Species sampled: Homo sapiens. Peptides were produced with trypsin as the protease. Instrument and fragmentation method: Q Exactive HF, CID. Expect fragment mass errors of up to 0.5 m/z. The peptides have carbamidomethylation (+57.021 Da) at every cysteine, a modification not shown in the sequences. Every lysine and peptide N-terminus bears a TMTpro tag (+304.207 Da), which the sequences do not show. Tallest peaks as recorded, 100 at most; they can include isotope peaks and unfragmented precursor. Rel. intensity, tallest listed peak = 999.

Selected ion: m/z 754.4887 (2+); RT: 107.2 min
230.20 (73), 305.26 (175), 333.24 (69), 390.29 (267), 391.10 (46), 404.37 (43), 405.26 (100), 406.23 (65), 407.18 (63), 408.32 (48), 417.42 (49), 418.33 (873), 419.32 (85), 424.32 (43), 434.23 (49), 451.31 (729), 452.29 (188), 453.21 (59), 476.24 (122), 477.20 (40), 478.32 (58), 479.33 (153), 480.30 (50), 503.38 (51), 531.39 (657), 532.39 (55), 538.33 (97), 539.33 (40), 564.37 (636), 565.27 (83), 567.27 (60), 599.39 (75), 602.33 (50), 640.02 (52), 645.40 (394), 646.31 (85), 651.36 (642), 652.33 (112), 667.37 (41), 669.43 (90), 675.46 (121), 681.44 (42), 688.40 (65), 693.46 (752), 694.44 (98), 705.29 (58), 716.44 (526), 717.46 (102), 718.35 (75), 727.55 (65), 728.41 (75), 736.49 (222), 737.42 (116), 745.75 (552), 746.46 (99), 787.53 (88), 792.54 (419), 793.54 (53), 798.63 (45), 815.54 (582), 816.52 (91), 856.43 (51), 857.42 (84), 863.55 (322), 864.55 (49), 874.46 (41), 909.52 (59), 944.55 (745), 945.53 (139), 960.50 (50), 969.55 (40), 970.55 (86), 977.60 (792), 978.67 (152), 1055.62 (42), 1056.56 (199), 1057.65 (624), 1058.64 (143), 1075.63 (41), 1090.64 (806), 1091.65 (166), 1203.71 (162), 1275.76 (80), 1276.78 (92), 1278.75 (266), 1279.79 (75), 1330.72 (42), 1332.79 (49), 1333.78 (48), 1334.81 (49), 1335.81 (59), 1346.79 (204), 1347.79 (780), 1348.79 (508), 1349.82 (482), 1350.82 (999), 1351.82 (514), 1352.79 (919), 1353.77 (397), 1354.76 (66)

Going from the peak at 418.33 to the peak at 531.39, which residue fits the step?
The distance between the peaks is 113.06, which fits the residue mass of leucine or isoleucine (L/I), 113.08.

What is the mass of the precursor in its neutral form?
The m/z less the proton mass (1.00728), all multiplied by 2, is 1506.963 Da.

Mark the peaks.
- 451.31: y1+
- 564.37: y2+
- 693.46: y3+
- 792.54: y4+
- 863.55: y5+
- 977.60: y6+
- 1090.64: y7+
- 418.33: b1+
- 531.39: b2+
- 645.40: b3+
- 716.44: b4+
- 815.54: b5+
- 944.55: b6+
- 1057.65: b7+
- 434.23: y1-NH3+
- 675.46: y3-H2O+
- 960.50: y6-NH3+
- 390.29: a1+
- 503.38: a2+
- 787.53: a5+
- 745.75: p-H2O++
- 746.46: p-NH3++
- 419.32: b1+ iso1
- 452.29: y1+ iso1
- 532.39: b2+ iso1
- 565.27: y2+ iso1
- 646.31: b3+ iso1
- 694.44: y3+ iso1
- 717.46: b4+ iso1
- 793.54: y4+ iso1
- 816.52: b5+ iso1
- 864.55: y5+ iso1
- 945.53: b6+ iso1
- 978.67: y6+ iso1
- 1058.64: b7+ iso1
- 1091.65: y7+ iso1

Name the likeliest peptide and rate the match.
LINAVELK - confident

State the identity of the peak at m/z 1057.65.
The identity of the m/z 1057.65 peak is b7+: the first 7 residues (LINAVEL), charge 1+.